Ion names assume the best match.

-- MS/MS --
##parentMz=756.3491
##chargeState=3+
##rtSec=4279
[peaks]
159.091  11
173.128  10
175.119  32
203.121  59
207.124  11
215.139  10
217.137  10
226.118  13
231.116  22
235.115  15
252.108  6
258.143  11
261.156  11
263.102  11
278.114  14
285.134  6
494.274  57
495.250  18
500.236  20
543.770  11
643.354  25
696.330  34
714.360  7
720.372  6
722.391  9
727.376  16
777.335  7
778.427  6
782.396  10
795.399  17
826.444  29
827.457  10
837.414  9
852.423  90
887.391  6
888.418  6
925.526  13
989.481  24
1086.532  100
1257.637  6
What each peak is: 175.119: y1 +R, 494.274: y4 +AFT, 696.330: y6 +SD, 795.399: y7 +V, 852.423: y8 +G, 989.481: y9 +H, 1086.532: y10 +P, 543.770: y10^2+, 231.116: b2 +VM, 777.335: b6, 887.391: b16^2+, 203.121: a2, 263.102: internal FD, 285.134: internal FH
First choice: VMFDFHSM(ox)GLPHGVSDAFTR - 90%
Calculated mass: 2266.0299 Da; Matched intensity: 60%; Bond coverage: 9 of 19; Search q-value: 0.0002; Neutral mass: 2266.025 Da

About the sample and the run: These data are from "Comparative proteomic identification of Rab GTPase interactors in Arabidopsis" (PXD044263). Taxonomy: Arabidopsis thaliana. Experimental condition: strain: Col-0; material: roots; treatment: naphthyl acetic acid; dose: 5 µM; time: 3 days after treatment (17 days growth); medium: 0.3x Murashige and Skoog, 1% sucrose, liquid; extract: anti-GFP co-immunoprecipitation of crosslinked microsomes. Proteolysis was carried out with trypsin. Instrument = Q Exactive.